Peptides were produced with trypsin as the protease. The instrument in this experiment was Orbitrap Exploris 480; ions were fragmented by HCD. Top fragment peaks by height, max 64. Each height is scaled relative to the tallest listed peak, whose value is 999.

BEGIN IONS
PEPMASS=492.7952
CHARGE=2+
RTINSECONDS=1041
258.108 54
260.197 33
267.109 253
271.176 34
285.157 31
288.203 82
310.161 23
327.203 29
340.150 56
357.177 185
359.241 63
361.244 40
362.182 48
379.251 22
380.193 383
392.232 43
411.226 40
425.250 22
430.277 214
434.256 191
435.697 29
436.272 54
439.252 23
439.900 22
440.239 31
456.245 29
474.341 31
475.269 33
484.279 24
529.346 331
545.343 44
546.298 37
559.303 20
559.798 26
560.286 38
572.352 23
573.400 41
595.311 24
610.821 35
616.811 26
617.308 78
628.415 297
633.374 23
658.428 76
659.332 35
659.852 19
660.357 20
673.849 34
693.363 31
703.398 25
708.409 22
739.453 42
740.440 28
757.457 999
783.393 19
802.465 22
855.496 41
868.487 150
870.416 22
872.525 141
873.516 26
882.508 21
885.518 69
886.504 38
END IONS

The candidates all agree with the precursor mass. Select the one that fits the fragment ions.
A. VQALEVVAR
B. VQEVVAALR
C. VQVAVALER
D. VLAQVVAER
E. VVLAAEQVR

B. Matches among the b and y ions: 2 for A, 9 for B, 3 for C, 1 for D and 1 for E.

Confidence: 0.99
Peak labels:
258.11,int(QE)
271.18,y(2)-NH3+
288.20,y(2)+
340.15,b(3)-NH3+
357.18,b(3)+
359.24,y(3)+
430.28,y(4)+
434.26,y(8)-H2O++
456.25,b(4)+
484.28,parent-NH3++
529.35,y(5)+
628.42,y(6)+
739.45,y(7)-H2O+
757.46,y(7)+
868.49,y(8)-NH3+
885.52,y(8)+